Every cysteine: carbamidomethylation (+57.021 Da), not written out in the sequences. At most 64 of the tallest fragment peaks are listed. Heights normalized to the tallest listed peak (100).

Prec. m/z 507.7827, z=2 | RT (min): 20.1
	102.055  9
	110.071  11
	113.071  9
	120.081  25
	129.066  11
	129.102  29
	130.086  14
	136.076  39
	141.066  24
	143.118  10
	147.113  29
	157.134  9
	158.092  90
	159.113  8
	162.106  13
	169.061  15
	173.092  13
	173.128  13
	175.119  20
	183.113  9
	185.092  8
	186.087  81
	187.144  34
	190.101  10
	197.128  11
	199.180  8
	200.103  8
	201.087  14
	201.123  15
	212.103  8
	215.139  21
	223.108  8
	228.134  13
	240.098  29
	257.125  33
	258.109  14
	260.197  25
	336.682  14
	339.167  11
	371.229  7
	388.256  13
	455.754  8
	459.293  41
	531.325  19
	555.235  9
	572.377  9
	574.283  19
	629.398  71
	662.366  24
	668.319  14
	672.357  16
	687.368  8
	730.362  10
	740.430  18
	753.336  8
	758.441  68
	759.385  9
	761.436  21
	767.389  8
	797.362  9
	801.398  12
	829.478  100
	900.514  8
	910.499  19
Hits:
1) NAAEGIAQLK 0.99
Explained intensity: 56%
Cleavages seen: 9 of 9
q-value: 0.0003
Precursor neutral mass: 1013.551 Da
Fragment ions: 829.478 y8; 158.092 a2; 186.087 b2; 629.398 y6; 758.441 y7; 459.293 y4; 257.125 b3; 129.102 y1-18; 147.113 y1; 240.098 b3-17; 260.197 y2; 740.430 y7-18; 169.061 b2-17; 258.109 internal AEG; 201.087 internal AE; 130.086 y1-17; 388.256 y3; 173.092 internal AE-28; 102.055 E immonium; 572.377 y5; 200.103 internal AQ; 900.514 y9; 371.229 y3-17

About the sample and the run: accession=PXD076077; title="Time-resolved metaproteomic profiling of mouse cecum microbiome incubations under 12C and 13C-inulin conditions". Peptides were generated by digestion with trypsin. Fragmentation by HCD; spectra measured on Orbitrap Fusion.